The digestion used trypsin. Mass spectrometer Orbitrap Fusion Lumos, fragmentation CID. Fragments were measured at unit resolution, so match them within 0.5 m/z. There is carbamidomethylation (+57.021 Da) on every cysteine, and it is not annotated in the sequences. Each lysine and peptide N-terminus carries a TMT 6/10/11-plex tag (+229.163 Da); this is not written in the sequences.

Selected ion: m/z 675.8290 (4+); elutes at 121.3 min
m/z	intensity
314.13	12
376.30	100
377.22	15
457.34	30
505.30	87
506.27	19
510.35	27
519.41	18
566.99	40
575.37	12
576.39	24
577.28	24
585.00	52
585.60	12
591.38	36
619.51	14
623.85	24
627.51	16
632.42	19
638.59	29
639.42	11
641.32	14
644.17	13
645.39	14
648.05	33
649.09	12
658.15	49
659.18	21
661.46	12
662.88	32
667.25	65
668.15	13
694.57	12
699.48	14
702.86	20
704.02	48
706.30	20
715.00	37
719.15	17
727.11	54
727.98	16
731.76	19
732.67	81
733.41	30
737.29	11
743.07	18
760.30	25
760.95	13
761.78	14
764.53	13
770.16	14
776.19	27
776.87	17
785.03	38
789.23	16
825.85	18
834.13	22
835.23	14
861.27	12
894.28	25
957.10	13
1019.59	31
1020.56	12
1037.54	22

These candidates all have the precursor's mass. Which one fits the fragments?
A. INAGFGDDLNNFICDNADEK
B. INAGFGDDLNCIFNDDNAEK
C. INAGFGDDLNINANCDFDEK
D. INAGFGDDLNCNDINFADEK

B: INAGFGDDLNCIFNDDNAEK. b and y ion matches: 9 for A, 12 for B, 9 for C and 10 for D.

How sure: confident
Ion assignments:
mz,ion
376.30,y_1
505.30,y_2
704.02,b_11++
785.03,y_11++
591.38,y_8++
648.05,y_9++
1019.59,b_8
457.34,b_2
510.35,b_3-H2O or b_8++
576.39,y_3
623.85,b_10++
834.13,b_13++
506.27,y_2 M+1
377.22,y_1 M+1
1020.56,b_8 M+1